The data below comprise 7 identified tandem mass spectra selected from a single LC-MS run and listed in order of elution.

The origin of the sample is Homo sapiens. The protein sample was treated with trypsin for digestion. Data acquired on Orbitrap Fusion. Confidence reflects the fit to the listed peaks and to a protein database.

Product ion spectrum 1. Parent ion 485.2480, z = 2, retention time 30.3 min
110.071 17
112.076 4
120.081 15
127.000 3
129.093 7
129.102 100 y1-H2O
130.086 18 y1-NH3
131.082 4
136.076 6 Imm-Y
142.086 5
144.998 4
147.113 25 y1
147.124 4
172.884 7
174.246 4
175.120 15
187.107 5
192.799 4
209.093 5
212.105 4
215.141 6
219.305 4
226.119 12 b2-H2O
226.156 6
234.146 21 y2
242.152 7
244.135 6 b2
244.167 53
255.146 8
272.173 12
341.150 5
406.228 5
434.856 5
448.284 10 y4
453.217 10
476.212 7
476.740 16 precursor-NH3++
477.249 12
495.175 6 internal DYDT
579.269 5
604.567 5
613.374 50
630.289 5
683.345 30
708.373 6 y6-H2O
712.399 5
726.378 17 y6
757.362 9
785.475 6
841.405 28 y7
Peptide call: KDYDTLSK (near certain)
Molecular formula: C42H68N10O16
Share of listed intensity explained: 43%

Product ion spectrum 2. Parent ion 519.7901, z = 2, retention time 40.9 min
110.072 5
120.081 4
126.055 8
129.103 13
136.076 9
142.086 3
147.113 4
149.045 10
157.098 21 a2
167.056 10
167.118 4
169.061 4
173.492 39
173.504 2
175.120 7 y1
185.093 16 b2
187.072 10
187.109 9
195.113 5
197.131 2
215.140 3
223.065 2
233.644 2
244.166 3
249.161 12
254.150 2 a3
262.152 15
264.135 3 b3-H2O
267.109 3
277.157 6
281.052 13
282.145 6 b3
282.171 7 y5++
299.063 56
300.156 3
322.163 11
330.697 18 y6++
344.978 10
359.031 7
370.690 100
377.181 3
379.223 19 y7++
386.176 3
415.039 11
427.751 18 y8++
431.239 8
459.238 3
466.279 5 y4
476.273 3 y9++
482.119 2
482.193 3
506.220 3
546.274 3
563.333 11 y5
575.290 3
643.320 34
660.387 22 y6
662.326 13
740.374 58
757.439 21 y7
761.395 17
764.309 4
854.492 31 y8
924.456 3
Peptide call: SPPPPPPPPR (near certain)
Molecular formula: C49H75N13O12
Share of listed intensity explained: 27%
Likely co-fragmented peptide: EGIPPDQQR, charge 2, m/z 520.26; its peaks: 187.07 b2 | 300.16 b3 | 431.24 y3 | 643.32 y5 | 740.37 y6

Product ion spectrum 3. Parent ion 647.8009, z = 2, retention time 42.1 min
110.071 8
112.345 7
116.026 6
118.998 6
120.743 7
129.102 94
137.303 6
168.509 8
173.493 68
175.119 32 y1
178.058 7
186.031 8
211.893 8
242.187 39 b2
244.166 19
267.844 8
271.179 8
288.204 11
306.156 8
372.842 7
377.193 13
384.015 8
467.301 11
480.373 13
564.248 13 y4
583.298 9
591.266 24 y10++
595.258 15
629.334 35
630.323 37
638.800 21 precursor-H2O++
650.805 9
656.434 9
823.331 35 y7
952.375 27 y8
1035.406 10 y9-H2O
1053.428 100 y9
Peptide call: LKTEGSDLC[Carboxymethyl]DR (near certain)
Molecular formula: C51H87N15O22S
Share of listed intensity explained: 40%

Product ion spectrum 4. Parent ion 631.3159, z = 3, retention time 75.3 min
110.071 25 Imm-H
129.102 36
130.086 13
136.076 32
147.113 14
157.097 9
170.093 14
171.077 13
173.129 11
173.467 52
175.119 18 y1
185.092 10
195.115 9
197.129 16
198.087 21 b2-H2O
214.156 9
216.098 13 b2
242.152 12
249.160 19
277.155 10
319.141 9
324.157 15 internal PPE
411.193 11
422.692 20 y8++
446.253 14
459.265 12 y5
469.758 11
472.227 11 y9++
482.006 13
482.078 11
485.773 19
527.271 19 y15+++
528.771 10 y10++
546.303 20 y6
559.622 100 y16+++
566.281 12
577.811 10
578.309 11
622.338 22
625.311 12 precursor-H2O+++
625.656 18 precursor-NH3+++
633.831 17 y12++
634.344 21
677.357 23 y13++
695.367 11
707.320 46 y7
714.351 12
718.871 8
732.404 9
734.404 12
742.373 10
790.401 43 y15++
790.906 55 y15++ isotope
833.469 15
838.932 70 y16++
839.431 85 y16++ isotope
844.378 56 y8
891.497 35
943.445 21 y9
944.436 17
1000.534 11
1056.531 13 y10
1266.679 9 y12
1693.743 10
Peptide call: QSPPESPILVHC[Carboxymethyl]SAGVGR (near certain)
Molecular formula: C80H130N24O27S
Share of listed intensity explained: 56%

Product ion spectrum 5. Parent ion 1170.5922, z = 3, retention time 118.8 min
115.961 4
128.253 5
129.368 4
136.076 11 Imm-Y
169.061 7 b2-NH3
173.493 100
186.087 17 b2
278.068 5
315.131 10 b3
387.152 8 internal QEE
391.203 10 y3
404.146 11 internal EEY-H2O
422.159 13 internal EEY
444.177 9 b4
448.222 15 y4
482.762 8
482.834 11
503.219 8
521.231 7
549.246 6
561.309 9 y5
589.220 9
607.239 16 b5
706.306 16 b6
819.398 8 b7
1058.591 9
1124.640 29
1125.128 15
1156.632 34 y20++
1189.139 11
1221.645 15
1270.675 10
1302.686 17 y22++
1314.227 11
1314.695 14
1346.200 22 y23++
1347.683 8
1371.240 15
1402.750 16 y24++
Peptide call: GQEEYVLSYEPVNQQEVNYTRPVIILGPM[Oxidation]K (very likely)
Molecular formula: C157H245N39O50S
Share of listed intensity explained: 45%

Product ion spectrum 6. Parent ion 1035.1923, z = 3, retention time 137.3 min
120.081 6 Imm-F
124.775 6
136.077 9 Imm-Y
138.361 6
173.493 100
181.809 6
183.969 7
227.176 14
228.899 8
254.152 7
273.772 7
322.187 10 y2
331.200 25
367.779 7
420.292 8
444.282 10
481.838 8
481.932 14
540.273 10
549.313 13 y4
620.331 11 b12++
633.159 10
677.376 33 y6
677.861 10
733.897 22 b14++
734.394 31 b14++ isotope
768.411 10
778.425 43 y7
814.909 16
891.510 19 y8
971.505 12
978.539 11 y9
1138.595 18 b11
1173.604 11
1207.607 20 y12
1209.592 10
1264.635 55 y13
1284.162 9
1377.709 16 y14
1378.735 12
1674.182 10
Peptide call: AAAYNLVQHGITNLC[Carboxymethyl]VIGGDGSLTGANIFR (very likely)
Molecular formula: C135H215N39O43S
Share of listed intensity explained: 47%

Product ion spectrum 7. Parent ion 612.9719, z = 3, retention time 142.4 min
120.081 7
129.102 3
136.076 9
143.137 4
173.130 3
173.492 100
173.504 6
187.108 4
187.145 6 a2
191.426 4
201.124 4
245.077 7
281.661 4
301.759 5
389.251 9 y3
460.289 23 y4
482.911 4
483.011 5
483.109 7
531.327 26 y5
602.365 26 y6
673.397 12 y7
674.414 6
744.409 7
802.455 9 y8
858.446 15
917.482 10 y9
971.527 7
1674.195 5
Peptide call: LTSSVSC[Carboxymethyl]ALDEAAAALTR (very likely)
Molecular formula: C75H129N21O30S
Share of listed intensity explained: 36%